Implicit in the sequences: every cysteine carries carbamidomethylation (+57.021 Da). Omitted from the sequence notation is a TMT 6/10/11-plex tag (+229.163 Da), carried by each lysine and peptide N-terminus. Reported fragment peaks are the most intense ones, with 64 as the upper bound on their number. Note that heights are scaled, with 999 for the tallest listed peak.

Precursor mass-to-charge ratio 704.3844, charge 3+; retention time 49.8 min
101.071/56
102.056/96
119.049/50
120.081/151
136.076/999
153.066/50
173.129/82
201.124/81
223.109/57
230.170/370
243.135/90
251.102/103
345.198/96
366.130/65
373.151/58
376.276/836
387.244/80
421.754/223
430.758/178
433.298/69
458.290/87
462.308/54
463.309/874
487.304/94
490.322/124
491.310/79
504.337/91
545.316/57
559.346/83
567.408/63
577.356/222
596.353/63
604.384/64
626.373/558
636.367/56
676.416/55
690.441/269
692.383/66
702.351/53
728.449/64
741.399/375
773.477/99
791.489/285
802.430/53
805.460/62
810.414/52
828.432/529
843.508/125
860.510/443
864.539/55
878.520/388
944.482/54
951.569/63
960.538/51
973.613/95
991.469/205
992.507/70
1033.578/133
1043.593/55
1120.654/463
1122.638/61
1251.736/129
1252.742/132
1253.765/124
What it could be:
1. FISLTSLEYSDYSK (99%)
Modified residues: only the fixed ones
Molecular formula: C92[13C]8H153N17[15N]2O30
Monoisotopic mass: 2110.1240 Da
Intensity explained: 71%
Bonds covered: 11 of 13
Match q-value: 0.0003
Annotation: {"imm Y": 136.076, "y2": 463.309, "y1": 376.276, "y3": 626.373, "y5": 828.432, "b8": 1120.654, "b6-H2O": 860.510, "b6": 878.520, "y4": 741.399, "intact tag": 230.170, "b5": 791.489, "b4": 690.441, "b3": 577.356, "imm F": 120.081, "b2": 490.322, "internal YS": 251.102, "b5-H2O": 773.477, "imm E": 102.056, "internal LE": 243.135, "b3-H2O": 559.346, "internal IS-CO": 173.129, "internal IS": 201.124, "internal YSD": 366.130, "internal YS-CO": 223.109, "y10-H2O^2": 702.351, "y5-H2O": 810.414}

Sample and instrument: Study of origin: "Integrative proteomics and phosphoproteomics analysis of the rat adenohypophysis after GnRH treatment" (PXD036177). The origin of the sample is Rattus norvegicus. The protein sample was treated with trypsin for digestion. Data were collected with HCD fragmentation on Q Exactive HF.